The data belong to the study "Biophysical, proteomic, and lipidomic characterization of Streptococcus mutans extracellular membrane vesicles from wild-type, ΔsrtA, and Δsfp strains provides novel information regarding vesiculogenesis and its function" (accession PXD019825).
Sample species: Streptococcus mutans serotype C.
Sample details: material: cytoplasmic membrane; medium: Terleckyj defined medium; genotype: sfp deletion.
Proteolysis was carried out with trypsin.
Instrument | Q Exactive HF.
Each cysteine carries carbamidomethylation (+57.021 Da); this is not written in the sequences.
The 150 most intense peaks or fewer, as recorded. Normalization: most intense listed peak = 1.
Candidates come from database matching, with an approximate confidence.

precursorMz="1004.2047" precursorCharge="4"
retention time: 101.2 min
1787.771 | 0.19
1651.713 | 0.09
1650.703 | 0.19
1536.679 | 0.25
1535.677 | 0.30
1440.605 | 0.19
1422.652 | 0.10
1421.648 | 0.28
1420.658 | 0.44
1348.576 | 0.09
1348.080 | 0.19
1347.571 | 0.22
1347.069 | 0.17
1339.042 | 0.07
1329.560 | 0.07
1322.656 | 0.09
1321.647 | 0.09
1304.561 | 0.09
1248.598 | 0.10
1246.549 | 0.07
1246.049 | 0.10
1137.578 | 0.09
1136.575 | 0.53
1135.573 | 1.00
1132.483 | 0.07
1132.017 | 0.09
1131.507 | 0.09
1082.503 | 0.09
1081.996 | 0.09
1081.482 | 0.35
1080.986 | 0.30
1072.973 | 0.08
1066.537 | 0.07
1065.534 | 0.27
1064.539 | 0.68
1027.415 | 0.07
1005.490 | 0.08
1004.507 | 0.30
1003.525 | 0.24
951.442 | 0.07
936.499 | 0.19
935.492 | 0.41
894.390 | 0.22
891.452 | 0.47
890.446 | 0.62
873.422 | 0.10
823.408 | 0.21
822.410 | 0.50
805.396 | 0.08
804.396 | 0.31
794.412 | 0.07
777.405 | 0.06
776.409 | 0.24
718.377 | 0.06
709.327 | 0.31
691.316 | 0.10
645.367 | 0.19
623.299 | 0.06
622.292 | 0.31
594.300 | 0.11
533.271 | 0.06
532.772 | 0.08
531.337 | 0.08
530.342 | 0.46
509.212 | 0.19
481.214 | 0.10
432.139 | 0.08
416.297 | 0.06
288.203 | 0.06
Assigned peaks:
288.203,y2
416.297,y3
530.342,y4
645.367,y5
776.409,y6
890.446,y7
1248.598,y10
1420.658,y12
1535.677,y13
1650.703,y14
1787.771,y15
894.390,y15(2+)
1080.986,y18(2+)
1131.507,y19(2+)
1246.049,y21(2+)
1347.069,y23(2+)
509.212,b5
622.292,b6
709.327,b7
822.410,b8
935.492,b9
1064.539,b10
532.772,b10(2+)
1135.573,b11
1321.647,b12
1440.605,b26(2+)
873.422,y7-NH3
691.316,b7-H2O
804.396,b8-H2O
481.214,a5
594.300,a6
794.412,a8
533.271,b10(2+)+i
623.299,b6+i
805.396,b8-H2O+i
823.408,b8+i
891.452,y7+i
936.499,b9+i
1065.534,b10+i
1066.537,b10+2i
1081.482,y18(2+)+i
1132.017,y19(2+)+i
1136.575,b11+i
1137.578,b11+2i
1246.549,y21(2+)+i
1322.656,b12+i
1347.571,y23(2+)+i
1348.080,y23(2+)+2i
1348.576,y23(2+)+3i
1536.679,y13+i
1651.713,y14+i
Potential peptides:
- AANDHLSILEAWSDNDTPYLHDDGDNMINMDNKLR [99%]
Theoretical neutral mass: 4012.7956 Da | Intensity explained: 86% | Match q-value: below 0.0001 | Species: Streptococcus mutans